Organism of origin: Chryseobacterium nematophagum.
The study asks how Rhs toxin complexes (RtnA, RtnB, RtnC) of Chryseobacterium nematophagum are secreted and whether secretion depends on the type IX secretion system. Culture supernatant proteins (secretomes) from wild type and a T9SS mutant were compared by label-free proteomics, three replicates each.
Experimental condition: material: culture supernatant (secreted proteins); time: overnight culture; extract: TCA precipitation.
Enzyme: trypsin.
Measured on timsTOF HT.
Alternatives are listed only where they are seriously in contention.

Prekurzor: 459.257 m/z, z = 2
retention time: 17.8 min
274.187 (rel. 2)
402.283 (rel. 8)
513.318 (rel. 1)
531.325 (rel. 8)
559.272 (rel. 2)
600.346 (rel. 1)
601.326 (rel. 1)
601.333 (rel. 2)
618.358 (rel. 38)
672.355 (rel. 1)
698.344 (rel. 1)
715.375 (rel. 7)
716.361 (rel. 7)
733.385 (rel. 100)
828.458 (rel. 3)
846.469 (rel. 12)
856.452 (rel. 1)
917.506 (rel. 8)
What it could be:
- ALDSEKVR	almost certain, 99%
Mods: none | Chemical formula: C38H68N12O14 | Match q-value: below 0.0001 | Observed mass: 916.499 Da | Residues the ladder does not order: V7-R8
Peak assignments:
274.187,y2
402.283,y3
513.318,y4-18
531.325,y4
600.346,y5-18
601.333,y5-17
618.358,y5
715.375,y6-18
716.361,y6-17
733.385,y6
828.458,y7-18
846.469,y7
917.506,p